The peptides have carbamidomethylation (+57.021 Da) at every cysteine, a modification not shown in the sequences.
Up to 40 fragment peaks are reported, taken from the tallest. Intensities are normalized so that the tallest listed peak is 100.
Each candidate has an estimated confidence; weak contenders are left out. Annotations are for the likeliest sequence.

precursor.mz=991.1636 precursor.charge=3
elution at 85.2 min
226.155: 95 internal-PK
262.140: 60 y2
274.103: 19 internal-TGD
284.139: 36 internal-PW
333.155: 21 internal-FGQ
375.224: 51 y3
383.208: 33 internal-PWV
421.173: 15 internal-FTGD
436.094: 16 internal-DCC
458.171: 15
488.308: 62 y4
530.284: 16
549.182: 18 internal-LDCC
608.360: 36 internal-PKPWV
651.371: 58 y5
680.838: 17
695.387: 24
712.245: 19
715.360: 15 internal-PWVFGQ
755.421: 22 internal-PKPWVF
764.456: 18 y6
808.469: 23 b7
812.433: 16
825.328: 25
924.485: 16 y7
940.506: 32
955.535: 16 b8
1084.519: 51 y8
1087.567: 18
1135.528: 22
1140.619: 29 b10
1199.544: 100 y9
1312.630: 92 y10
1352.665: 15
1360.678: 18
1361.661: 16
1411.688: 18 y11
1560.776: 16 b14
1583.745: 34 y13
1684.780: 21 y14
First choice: ISPKPWVFGQFTGDVLDCCLYLLDK, confident, 99%
PTMs: only the fixed ones
Elemental formula: C138H207N31O38S2
Calculated mass: 2970.4660 Da
Precursor mass error: +1.0 ppm
Intensity explained: 80%
Cleavages seen: 15 of 24

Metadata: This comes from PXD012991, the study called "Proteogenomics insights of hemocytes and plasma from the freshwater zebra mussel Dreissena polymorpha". Sample species: Dreissena polymorpha. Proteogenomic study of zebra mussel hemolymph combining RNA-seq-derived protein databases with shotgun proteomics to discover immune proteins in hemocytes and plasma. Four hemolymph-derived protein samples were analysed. Peptides were produced with trypsin as the protease. Spectrometer: Q Exactive.